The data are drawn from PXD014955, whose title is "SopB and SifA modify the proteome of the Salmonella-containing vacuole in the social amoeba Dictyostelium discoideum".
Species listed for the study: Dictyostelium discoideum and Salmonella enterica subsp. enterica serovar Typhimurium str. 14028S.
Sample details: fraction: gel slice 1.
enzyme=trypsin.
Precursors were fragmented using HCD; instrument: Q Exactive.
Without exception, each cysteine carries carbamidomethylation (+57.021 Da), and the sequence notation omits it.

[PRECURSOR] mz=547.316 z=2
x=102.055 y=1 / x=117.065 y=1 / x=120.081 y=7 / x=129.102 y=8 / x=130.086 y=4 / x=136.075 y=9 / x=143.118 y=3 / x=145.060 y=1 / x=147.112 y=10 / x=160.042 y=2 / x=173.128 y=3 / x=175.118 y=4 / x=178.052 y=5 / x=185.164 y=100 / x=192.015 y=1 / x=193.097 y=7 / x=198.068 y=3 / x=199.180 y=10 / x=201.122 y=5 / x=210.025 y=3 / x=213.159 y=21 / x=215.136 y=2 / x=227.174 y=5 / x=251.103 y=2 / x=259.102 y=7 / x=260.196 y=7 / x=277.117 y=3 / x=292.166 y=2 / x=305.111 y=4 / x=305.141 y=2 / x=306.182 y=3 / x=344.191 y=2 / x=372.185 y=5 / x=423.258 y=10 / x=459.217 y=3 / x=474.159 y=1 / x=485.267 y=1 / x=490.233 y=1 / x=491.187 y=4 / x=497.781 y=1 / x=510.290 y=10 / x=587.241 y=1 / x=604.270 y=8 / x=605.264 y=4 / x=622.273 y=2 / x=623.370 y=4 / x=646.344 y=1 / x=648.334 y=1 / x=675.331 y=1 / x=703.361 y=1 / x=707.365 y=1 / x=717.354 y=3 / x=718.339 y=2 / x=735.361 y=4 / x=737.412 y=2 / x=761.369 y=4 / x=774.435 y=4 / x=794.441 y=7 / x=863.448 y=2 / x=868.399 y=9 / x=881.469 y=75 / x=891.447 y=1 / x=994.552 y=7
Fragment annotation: 117.065 is int. SG-CO, 129.102 is y1-H2O, 130.086 is y1-NH3, 136.075 is immonium Y, 145.060 is int. SG, 147.112 is y1, 173.128 is int. IS-CO, 185.164 is a2, 201.122 is int. IS, 213.159 is b2, 251.103 is int. SY, 259.102 is int. SGN, 260.196 is y2, 372.185 is int. ISGN, 423.258 is y3, 497.781 is y9 2+, 510.290 is y4, 623.370 is y5, 737.412 is y6, 794.441 is y7, 881.469 is y8, 994.552 is y9
Peptide candidates:
- VISGNISYLK | 99%
Matched intensity: 70%
Backbone bonds with an ion: 9 of 9
Protein: CNNM transmembrane domain-containing protein (DDB_G0279807, Q54W99)
Organism: Dictyostelium discoideum
Precursor neutral mass: 1092.617 Da